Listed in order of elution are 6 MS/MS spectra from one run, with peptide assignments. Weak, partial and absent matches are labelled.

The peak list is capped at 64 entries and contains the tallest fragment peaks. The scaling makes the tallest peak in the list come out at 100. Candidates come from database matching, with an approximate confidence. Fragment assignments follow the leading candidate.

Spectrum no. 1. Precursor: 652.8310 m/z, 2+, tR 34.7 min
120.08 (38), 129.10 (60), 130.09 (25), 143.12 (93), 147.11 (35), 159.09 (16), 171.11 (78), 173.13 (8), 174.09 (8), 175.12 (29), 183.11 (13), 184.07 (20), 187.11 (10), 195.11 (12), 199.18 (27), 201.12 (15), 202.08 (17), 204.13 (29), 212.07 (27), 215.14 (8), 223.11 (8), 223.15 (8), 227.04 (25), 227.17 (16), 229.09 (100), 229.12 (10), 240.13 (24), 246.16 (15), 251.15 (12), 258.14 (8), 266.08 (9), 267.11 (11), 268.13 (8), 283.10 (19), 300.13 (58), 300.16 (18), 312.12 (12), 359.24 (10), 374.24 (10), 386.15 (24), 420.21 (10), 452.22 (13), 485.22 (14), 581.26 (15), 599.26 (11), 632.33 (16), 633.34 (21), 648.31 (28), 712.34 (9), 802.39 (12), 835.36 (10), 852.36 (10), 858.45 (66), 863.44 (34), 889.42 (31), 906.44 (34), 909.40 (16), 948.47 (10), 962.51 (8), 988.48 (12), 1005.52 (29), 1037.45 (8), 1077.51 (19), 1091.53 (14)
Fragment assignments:
* 175.12 = y1
* 246.16 = y2
* 359.24 = y3
* 648.31 = y5
* 906.44 = y7
* 1005.52 = y8
* 171.11 = b2
* 802.39 = y6-NH3
* 889.42 = y7-NH3
* 988.48 = y8-NH3
* 143.12 = a2
What it could be:
1. GLEVSK[Carbamyl]C[Carbamidomethyl]EIAR	90%
Mods: carbamylation on K6 and carbamidomethylation on C7
Backbone bonds with an ion: 7 of 10

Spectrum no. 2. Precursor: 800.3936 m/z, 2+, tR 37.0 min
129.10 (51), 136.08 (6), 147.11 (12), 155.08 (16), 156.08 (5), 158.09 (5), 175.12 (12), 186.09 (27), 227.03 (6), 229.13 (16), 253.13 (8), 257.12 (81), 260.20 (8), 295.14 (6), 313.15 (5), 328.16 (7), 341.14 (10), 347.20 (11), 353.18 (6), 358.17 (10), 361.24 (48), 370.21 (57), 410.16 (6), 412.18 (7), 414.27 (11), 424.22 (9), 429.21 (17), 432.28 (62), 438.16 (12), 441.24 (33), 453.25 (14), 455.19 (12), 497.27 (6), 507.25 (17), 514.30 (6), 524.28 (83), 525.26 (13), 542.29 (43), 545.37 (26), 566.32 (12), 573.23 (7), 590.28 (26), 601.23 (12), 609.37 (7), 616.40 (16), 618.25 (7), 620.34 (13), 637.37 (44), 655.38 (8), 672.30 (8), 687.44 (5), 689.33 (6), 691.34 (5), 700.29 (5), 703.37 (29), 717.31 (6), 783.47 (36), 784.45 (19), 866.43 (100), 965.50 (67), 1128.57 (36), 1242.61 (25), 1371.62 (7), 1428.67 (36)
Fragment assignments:
* 175.12 = y1
* 347.20 = y3
* 590.28 = y5
* 703.37 = y6
* 866.43 = y7
* 965.50 = y8
* 1128.57 = y9
* 1242.61 = y10
* 1428.67 = y12
* 229.13 = b2
* 358.17 = b3
* 158.09 = y1-NH3
* 341.14 = b3-NH3
* 455.19 = b4-NH3
* 618.25 = b5-NH3
* 136.08 = imm. Y
What it could be:
1. K[Carbamyl]GENYVYINEATR	50%
2. [Carbamyl]-KGENYVYINEATR	40%
Too few site-determining ions to place the modification firmly.

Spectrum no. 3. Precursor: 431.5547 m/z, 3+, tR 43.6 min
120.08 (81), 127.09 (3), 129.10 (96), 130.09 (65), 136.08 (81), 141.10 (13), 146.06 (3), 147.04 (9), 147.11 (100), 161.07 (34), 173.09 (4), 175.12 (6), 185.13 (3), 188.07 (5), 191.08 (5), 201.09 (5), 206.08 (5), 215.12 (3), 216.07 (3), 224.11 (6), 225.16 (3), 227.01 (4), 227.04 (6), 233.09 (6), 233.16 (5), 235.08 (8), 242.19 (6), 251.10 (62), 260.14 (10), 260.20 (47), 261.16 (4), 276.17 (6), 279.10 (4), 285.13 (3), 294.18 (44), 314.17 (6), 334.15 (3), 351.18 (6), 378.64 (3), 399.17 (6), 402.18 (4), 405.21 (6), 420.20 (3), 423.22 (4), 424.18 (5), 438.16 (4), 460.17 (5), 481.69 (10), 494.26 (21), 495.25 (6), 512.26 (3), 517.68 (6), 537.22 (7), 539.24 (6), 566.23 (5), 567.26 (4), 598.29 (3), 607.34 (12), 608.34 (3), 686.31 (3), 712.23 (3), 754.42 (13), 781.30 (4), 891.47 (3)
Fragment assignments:
* 147.11 = y1
* 294.18 = y2
* 423.22 = y3
* 494.26 = y4
* 607.34 = y5
* 754.42 = y6
* 891.47 = y7
* 402.18 = b3
* 539.24 = b4
* 686.31 = b5
* 129.10 = y1-H2O
* 130.09 = y1-NH3
* 276.17 = y2-H2O
* 405.21 = y3-H2O
* 161.07 = a1
* 260.14 = a2
* 173.09 = int(AE-CO)
* 185.13 = int(IA)
* 201.09 = int(AE)
* 285.13 = int(HF)
* 314.17 = int(IAE)
* 351.18 = int(VNH)
* 399.17 = int(NHF)
* 512.26 = int(NHFI)
* 120.08 = imm. F
What it could be:
1. [Carbamidomethyl]-MVNHFIAEFK	70%

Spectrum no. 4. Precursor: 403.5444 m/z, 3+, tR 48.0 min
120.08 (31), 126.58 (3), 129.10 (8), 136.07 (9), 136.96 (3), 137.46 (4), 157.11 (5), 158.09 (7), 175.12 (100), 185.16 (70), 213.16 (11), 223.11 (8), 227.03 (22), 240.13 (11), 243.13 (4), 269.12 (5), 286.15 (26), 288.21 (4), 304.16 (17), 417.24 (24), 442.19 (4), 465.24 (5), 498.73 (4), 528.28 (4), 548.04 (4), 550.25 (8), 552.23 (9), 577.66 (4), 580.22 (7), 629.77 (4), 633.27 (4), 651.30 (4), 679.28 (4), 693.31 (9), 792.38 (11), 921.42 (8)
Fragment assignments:
* 175.12 = y1
* 304.16 = y2
* 417.24 = y3
* 442.19 = y7²⁺
* 498.73 = y8²⁺
* 213.16 = b2
* 792.38 = b7
* 157.11 = y1-H2O
* 158.09 = y1-NH3
* 286.15 = y2-H2O
* 528.28 = y4-H2O
* 185.16 = a2
* 243.13 = int(EL)
What it could be:
1. LVILEGELER plus a calcium ion in place of two protons (+37.947 Da), site not determined	90%

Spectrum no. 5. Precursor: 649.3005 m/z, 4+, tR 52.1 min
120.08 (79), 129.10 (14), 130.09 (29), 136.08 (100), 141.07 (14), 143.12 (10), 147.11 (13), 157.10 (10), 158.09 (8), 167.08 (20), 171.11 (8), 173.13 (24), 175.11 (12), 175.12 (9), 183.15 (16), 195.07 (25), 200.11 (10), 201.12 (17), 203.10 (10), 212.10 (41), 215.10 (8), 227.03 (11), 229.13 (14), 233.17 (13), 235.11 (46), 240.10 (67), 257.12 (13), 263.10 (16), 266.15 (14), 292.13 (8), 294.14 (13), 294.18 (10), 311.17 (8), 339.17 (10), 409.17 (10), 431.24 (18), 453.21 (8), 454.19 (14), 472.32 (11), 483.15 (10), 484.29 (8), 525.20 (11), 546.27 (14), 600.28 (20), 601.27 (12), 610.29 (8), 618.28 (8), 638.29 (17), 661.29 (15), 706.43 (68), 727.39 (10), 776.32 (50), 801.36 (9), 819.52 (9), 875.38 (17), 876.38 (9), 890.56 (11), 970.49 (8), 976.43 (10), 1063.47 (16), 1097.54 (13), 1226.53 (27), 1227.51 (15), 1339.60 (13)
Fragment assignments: none
What it could be: unidentified

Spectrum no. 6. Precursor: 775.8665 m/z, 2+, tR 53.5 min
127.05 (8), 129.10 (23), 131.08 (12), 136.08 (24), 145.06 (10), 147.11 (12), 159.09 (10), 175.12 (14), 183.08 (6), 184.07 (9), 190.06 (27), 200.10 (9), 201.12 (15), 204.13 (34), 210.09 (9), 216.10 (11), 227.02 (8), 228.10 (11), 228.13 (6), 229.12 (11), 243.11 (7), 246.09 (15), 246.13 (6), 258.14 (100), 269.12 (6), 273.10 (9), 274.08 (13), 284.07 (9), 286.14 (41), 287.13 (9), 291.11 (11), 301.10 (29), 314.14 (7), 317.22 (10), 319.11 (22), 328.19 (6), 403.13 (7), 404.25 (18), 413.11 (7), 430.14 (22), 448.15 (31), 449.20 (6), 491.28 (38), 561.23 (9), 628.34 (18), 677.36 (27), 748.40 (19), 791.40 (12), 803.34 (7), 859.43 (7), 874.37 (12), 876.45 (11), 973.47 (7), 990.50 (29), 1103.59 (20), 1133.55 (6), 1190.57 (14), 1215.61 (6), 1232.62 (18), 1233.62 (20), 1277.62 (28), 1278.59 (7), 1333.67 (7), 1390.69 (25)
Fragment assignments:
* 147.11 = y1
* 204.13 = y2
* 317.22 = y3
* 404.25 = y4
* 491.28 = y5
* 677.36 = y6
* 748.40 = y7
* 876.45 = y8
* 990.50 = y9
* 1103.59 = y10
* 1232.62 = y11
* 1333.67 = y12
* 319.11 = b2
* 448.15 = b3
* 561.23 = b4
* 803.34 = b6
* 874.37 = b7
* 129.10 = y1-H2O
* 859.43 = y8-NH3
* 973.47 = y9-NH3
* 1215.61 = y11-NH3
* 301.10 = b2-H2O
* 430.14 = b3-H2O
* 190.06 = a1
* 291.11 = a2
* 200.10 = int(QA)
* 201.12 = int(SL)
* 228.13 = int(LN)
* 243.11 = int(NQ)
* 258.14 = int(SLG)
* 314.14 = int(NQA)
* 159.09 = imm. W
* 1233.62 = y11+i
What it could be:
1. [Carbamidomethyl]-C[Carbamidomethyl]TELNQAWSSLGK	75%

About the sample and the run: Sample organism: Homo sapiens. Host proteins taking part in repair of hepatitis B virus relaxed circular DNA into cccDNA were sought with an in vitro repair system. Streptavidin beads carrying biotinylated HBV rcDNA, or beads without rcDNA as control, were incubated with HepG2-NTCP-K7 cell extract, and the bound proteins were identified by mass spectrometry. Recorded for this sample: strain: HepG2-NTCP-K7; material: cell extract; time: 5 min; extract: streptavidin bead pull-down, urea elution. Cleavage enzyme: trypsin. The instrument was Orbitrap Exploris 480, and the fragmentation method was HCD.